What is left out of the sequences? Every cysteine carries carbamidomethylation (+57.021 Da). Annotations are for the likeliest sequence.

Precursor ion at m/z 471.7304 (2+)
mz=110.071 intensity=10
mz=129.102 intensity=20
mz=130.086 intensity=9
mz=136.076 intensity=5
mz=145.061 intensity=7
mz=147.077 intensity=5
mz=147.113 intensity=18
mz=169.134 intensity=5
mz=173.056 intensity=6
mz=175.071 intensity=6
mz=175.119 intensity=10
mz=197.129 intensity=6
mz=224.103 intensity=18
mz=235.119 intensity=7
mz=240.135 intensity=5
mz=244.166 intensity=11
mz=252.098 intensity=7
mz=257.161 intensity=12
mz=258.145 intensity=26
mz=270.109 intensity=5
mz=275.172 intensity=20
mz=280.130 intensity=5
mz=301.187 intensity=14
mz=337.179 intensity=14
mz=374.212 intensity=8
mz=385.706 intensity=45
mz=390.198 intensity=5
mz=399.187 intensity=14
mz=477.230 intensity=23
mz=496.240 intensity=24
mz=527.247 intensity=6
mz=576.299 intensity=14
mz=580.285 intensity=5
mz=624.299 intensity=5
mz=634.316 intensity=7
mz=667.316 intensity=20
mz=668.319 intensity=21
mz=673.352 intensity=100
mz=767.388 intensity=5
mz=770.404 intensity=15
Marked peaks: 147.113 y1; 275.172 y2; 390.198 y3; 477.230 y4; 576.299 y5; 673.352 y6; 337.179 y6^2; 770.404 y7; 385.706 y7^2; 173.056 b2; 270.109 b3; 129.102 y1-H2O; 130.086 y1-NH3; 257.161 y2-H2O; 258.145 y2-NH3; 252.098 b3-H2O; 145.061 a2; 169.134 internal-PV-CO; 197.129 internal-PV; 399.187 internal-PVSD; 496.240 internal-PPVSD; 527.247 internal-PVSDQ; 624.299 internal-PPVSDQ
Candidate: N[Deamidated]GPPVSDQK - high
Modified residues: deamidation on N1
Theoretical neutral mass: 941.4454 Da
Cleavages seen: 7 of 8
Protein match: Nuclear factor of activated T-cells, cytoplasmic 2 (NFATC2, Q13469)
Neutral mass: 941.446 Da
Residues the ladder does not order: N1-G2

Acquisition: Sample species: Homo sapiens. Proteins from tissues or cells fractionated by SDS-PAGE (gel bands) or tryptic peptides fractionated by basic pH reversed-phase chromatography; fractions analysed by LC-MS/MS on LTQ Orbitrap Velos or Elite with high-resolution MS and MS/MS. Conditions of this sample: clinical group: histologically normal; time: adult; material: natural killer cells; extract: SDS-PAGE gel protein fractionation; method: gel fractionation, LTQ Orbitrap Elite; fraction: 07. Cleaved with trypsin. For these spectra the fragmentation method was HCD.